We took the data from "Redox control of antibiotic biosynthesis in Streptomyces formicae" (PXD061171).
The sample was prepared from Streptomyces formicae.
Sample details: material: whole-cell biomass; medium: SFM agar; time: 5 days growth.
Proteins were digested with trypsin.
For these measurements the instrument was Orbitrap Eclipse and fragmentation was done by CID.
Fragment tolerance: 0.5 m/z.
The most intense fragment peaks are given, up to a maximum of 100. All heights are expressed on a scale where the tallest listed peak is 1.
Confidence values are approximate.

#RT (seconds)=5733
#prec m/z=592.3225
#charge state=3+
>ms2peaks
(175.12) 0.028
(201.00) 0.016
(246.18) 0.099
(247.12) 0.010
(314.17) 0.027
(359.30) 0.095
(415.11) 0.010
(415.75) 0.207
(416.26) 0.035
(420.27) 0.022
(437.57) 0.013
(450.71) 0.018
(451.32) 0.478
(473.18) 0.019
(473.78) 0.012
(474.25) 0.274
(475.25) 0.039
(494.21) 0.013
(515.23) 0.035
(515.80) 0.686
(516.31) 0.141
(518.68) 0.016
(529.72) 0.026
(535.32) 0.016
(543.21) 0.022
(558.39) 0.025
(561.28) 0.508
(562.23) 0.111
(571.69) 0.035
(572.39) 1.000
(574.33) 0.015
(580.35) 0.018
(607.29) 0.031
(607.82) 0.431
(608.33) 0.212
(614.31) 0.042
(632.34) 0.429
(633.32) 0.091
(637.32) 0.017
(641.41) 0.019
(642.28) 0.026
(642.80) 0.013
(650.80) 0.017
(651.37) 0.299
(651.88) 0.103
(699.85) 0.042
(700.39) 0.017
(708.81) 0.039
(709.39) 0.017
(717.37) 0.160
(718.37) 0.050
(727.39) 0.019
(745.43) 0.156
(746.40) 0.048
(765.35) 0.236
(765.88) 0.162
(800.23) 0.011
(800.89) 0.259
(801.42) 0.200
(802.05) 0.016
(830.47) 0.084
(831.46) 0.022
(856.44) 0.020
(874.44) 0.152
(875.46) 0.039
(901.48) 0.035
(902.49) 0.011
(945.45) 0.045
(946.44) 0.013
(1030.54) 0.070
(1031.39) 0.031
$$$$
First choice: [TMTpro]-DPAEIAEIASDLAR
Posterior probability: 99%
Precursor error: +1.3 ppm
Bonds covered: 11 of 13
Protein: HTH domain of SpoOJ/ParA/ParB/repB family protein (KY5_1692, A0A291Q4K7)
Protein's organism: Streptomyces formicae
Peak assignments:
mz,ion
175.12,y1+
246.18,y2+
359.30,y3+
415.75,b5++
420.27,b1+
451.32,b6++
474.25,y4+
475.25,y4+ 13C
515.80,b7++
529.72,y10++
543.21,y5-H2O+
561.28,y5+
562.23,y5+ 13C
572.39,b8++
607.82,b9++
614.31,y6-H2O+
632.34,y6+
633.32,y6+ 13C
651.37,b10++
699.85,b11-H2O++
708.81,b11++
717.37,b4+
718.37,b4+ 13C
745.43,y7+
746.40,y7+ 13C
765.35,b12++
800.89,b13++
830.47,b5+
831.46,b5+ 13C
856.44,y8-H2O+
874.44,y8+
875.46,y8+ 13C
901.48,b6+
902.49,b6+ 13C
945.45,y9+
946.44,y9+ 13C
1030.54,b7+
1031.39,b7+ 13C